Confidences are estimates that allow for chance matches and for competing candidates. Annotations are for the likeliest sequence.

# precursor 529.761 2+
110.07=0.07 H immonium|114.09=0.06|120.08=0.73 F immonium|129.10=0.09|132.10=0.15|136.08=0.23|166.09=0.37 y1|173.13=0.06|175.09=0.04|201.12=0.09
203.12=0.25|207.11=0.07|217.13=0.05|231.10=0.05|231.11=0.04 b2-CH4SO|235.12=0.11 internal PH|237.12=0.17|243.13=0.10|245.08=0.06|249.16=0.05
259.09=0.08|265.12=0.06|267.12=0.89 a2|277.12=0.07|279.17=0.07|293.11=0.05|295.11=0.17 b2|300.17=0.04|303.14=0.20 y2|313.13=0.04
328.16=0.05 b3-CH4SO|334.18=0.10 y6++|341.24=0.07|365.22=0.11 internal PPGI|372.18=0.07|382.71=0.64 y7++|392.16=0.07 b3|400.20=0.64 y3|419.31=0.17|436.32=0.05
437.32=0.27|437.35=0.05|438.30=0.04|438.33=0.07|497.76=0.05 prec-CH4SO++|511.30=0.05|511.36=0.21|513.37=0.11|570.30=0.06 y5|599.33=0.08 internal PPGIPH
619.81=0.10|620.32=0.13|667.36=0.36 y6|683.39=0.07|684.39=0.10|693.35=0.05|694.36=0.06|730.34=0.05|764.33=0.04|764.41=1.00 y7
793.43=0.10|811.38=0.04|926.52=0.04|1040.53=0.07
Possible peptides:
1. M[+15.9949]FPPGIPHF (prob. 0.99)
Elemental formula: C52H71N11O11S
From protein: Cytosolic beta-glucosidase (GBA3, Q9H227)
Precursor neutral mass: 1057.507 Da
Stretches of unproven order: M1-F2, G5-I6

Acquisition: Source species: Homo sapiens. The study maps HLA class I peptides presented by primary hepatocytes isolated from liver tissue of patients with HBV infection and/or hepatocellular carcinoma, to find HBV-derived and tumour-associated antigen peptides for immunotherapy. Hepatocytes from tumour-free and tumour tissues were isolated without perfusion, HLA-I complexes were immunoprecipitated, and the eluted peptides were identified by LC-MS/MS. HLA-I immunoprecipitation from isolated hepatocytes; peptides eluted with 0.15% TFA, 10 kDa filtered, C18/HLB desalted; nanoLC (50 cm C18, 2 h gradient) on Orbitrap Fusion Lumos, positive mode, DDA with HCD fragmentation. Recorded for this sample: extract: HLA-I bound peptides (immunoprecipitation). Take into account that no protease digestion was applied to these peptides. Fragmentation: HCD; instrument: Orbitrap Fusion Lumos.